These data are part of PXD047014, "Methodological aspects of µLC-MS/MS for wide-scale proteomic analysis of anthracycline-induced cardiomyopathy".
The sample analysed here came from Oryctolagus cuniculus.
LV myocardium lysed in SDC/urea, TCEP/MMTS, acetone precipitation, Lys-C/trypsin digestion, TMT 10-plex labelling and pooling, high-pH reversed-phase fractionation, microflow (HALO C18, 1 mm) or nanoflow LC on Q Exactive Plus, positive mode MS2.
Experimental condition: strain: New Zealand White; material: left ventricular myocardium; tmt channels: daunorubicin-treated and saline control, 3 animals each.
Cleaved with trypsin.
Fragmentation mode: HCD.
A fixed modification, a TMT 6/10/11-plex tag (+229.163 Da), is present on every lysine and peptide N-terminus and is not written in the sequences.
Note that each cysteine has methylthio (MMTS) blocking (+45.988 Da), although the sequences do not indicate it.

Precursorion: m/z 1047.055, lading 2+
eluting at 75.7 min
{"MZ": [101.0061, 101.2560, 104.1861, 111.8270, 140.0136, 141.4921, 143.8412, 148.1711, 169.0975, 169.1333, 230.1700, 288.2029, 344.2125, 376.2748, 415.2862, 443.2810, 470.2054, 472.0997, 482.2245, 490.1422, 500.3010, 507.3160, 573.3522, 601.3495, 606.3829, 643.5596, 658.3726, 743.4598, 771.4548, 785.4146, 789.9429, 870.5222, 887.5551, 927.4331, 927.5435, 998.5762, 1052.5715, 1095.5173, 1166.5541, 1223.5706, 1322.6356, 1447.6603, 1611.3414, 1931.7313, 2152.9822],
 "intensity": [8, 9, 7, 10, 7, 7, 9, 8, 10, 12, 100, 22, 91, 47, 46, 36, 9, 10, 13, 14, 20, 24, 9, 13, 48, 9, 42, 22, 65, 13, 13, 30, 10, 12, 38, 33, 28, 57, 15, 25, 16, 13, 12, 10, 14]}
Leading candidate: NVGTGLVGAPACGDVMK (99%)
Mods: only the fixed ones; Molecular formula: C83[13C]8H155N21[15N]2O26S3; Explained intensity: 76%; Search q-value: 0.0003; Protein's organism: Oryctolagus cuniculus; Observed mass: 2092.095 Da
Fragment matches: tag ion 230.1700; b1 344.2125; b6 771.4548; y8 1095.5173; y3 606.3829; y1 376.2748; a2 415.2862; b5 658.3726; b8 927.5435; b2 443.2810; b9 998.5762; b7 870.5222; y10 1223.5706; y2 507.3160; a6 743.4598; b3 500.3010; y11 1322.6356; y9 1166.5541; internal PACGD 490.1422; b4 601.3495; y6 927.4331; internal AP 169.0975; a4 573.3522